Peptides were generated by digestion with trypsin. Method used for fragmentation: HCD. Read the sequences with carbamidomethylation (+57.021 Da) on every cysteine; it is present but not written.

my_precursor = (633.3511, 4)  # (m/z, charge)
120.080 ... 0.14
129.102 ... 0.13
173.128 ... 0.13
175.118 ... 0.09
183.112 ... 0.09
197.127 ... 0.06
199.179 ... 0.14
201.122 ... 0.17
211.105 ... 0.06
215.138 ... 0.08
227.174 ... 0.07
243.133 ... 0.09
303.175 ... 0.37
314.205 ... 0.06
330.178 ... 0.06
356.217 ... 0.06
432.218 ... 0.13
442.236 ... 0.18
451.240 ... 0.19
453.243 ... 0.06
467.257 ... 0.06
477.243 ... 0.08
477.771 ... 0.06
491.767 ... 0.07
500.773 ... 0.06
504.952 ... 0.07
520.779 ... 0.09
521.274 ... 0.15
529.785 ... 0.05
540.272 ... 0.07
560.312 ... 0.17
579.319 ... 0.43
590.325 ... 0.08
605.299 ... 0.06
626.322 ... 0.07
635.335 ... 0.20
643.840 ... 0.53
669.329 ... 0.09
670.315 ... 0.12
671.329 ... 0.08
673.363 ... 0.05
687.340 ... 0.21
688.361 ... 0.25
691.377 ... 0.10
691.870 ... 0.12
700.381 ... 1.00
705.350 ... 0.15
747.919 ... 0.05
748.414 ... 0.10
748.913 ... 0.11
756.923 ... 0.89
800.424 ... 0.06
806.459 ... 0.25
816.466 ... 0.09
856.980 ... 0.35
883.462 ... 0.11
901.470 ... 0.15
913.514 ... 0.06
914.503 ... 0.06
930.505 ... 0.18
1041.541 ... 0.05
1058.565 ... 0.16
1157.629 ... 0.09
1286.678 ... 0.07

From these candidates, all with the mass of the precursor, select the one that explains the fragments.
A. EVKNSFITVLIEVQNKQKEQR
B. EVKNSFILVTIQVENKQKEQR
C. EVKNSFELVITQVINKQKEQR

EVKNSFITVLIEVQNKQKEQR, candidate A. b and y ions with a match: 20 for A, 14 for B and 9 for C.

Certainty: 0.99
Matched peaks:
imm F	120.080
y1+	175.118
int. IT-H2O	197.127
int. LI-CO	199.179
a2+	201.122
b2-H2O+	211.105
int. IT	215.138
int. LI	227.174
int. IE	243.133
y2+	303.175
int. ITV	314.205
int. KNS	330.178
int. LIE	356.217
y3+	432.218
b8-H2O++	451.240
b4-H2O+	453.243
y11+++	467.257
int. KNSF	477.243
b9-H2O++	500.773
y12+++	504.952
y8-H2O++	520.779
y8-NH3++	521.274
y8++	529.785
b5-H2O+	540.272
y4+	560.312
y9++	579.319
y10++	643.840
b6-H2O+	687.340
y11-H2O++	691.377
y11-NH3++	691.870
y11++	700.381
b6+	705.350
y12-H2O++	747.919
y12-NH3++	748.414
y12-NH3++ iso1	748.913
y12++	756.923
b7-H2O+	800.424
y13++	806.459
y6+	816.466
y14++	856.980
b8-H2O+	901.470
y15++	913.514
y7+	930.505
y8-NH3+	1041.541
y8+	1058.565
y9+	1157.629
y10+	1286.678